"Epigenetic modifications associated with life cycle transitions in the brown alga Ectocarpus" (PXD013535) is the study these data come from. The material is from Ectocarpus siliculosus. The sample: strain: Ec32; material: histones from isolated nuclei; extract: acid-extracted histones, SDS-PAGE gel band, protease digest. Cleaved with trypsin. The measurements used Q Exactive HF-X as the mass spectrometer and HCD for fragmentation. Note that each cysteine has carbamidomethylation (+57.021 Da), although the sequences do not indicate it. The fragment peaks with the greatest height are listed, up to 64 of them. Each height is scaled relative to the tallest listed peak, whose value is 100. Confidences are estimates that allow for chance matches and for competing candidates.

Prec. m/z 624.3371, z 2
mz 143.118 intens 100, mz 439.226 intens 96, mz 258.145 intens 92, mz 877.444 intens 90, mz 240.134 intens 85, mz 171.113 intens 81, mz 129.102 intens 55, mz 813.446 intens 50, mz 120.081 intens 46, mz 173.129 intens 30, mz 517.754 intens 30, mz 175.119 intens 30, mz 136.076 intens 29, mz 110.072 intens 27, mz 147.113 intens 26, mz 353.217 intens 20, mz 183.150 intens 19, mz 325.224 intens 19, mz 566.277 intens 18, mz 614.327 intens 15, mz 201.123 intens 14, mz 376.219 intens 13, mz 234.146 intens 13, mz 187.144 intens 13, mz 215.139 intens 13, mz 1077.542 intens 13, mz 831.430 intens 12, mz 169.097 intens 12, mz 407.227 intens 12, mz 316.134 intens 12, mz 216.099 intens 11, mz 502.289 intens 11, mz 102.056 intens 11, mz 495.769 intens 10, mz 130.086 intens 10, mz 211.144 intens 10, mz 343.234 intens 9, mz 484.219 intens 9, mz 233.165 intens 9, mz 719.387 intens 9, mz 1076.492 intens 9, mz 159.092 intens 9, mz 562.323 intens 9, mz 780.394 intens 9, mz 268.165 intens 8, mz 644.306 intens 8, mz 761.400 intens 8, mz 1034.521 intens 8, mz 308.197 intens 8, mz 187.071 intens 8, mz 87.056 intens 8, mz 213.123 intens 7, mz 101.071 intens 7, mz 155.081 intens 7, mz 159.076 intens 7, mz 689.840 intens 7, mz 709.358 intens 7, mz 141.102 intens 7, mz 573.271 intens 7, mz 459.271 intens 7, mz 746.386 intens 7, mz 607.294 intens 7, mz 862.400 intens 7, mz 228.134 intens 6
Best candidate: GISLPAM(ox)SVAASK (0.99)
Modified residues: oxidation on M7
Calculated mass: 1246.6591 Da
Mass error: +0.4 ppm
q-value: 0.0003
From protein: Acyl-coenzyme A dehydrogenase (Esi_0182_0007, D8LGX1)
Residues: 344-356
Species: Ectocarpus siliculosus
Residues whose order the peaks leave open: G1-I2, S8-V9
Fragment ions:
ion	m/z
a2	143.118
y9^2+	439.226
b3	258.145
y9	877.444
b3-18	240.134
b2	171.113
y1-18	129.102
y9-64	813.446
int(IS-28)	173.129
y1	147.113
b4-18	353.217
int(LP-28)	183.150
int(IS)	201.123
y4	376.219
y2	234.146
int(PA)	169.097
y9-64^2+	407.227
int(PAM(ox))	316.134
y10^2+	495.769
y1-17	130.086
int(LP)	211.144
y6	562.323
y8	780.394
int(AS)	159.076
y7	709.358
int(PA-28)	141.102
int(PAM(ox)SVA)	573.271